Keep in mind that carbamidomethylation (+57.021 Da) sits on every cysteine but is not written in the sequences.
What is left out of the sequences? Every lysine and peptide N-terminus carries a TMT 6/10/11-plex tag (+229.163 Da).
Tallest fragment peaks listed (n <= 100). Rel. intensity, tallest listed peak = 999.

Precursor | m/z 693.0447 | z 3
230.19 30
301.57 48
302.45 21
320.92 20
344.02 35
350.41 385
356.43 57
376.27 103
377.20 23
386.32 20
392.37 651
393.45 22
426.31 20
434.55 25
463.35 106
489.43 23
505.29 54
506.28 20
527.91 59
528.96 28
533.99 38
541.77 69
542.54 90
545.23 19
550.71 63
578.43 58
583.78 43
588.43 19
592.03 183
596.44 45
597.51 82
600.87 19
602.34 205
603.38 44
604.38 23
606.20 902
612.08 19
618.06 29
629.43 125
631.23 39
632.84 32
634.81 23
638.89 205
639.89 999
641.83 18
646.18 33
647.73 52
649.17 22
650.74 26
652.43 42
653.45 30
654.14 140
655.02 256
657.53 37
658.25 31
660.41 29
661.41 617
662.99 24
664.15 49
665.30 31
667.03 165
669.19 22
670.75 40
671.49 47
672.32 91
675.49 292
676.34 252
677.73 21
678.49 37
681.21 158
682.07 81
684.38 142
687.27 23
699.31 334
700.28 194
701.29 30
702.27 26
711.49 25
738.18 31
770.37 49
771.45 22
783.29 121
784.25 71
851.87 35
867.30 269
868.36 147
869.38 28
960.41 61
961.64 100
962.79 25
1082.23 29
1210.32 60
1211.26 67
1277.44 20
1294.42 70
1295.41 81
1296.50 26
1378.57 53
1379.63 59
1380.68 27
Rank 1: RGPQDGNQQPAPPEK (near certain, 99%)
Modifications: only the fixed ones
Formula: C83[13C]8H147N25[15N]2O28
Matched intensity: 41%
From protein: Pleckstrin homology domain-containing family O member 1 (PLEKHO1, Q53GL0)
Position in protein: 10-24
Measured neutral mass: 2076.112 Da
Fragment annotation:
- y4++, 350.41
- y1, 376.27
- y1 isotope, 377.20
- b1, 386.32
- b5++, 392.37
- y2, 505.29
- y2 isotope, 506.28
- b8++, 541.77
- y3, 602.34
- y3 isotope, 603.38
- b9++, 606.20
- y10-H2O++, 638.89
- y10++, 647.73
- b10++, 654.14
- y4, 699.31
- y4 isotope, 700.28
- y5, 770.37
- y5 isotope, 771.45
- b5, 783.29
- b5 isotope, 784.25
- y6, 867.30
- y6 isotope, 868.36
- b11, 1378.57

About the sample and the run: The specimen is from Homo sapiens. The study tests whether modulating Wnt signalling (WNT3A, WNT4, WNT5A, WNT5B, WNT5A plus WNT5B, or the tankyrase inhibitor G007-LK) helps hiPSC-derived stage 7 insulin-producing cells mature toward adult human islets. Cells from three hiPSC lines at stages S6, S7 day 7, S7 day 14 and Wnt-modulated S7 cells, together with pooled adult human islets, were compared by TMT 11-plex global proteomics. Each LC-MS run is one basic-pH fraction of a multiplexed pool, so each run holds all conditions. Conditions of this sample: run type: fraction series; material: hiPSC-derived pancreatic endocrine cells and adult pancreatic islets (mixed in TMT pool); extract: basic pH reversed-phase peptide fraction. The protease here was trypsin. Fragmentation: CID; instrument: Orbitrap Fusion. Expect fragment mass errors of up to 0.5 m/z.